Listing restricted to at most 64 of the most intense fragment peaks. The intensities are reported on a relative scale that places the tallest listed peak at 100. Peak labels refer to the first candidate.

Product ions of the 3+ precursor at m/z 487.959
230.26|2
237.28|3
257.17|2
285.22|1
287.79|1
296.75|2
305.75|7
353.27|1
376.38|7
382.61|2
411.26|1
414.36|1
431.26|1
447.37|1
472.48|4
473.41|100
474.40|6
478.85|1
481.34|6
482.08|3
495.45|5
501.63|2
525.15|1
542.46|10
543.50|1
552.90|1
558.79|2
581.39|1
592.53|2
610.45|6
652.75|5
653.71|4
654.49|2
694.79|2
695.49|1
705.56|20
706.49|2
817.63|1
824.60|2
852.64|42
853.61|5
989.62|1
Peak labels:
  376.38 y1 +K(tmt)
  473.41 y2 +P
  237.28 y2(2+)
  610.45 y3 +H
  305.75 y3(2+)
  542.46 b3 +(tmt)-ALQ
  705.56 b4 +Y
  852.64 b5 +F
  989.62 b6 +H
  495.45 b6(2+)
  482.08 prec-18(3+)
  474.40 y2 13C
  543.50 b3 13C
  706.49 b4 13C
  853.61 b5 13C
Interpretation: (tmt)-ALQYFHPK(tmt)
Estimated confidence: 99%
Chemical formula: C65[13C]8H110N14[15N]2O15; Calculated mass: 1460.8546 Da; Share of listed intensity explained: 80%; Protein match: Interferon-stimulated 20 kDa exonuclease-like 2 (ISG20L2, Q9H9L3); Protein's organism: Homo sapiens; Precursor neutral mass: 1460.855 Da

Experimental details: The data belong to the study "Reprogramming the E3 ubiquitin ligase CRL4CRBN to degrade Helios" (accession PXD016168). organism=Homo sapiens. The protease used was trypsin. Acquisition details: instrument Orbitrap Fusion Lumos, fragmentation CID. The fragment scans are low resolution (about ±0.5 m/z).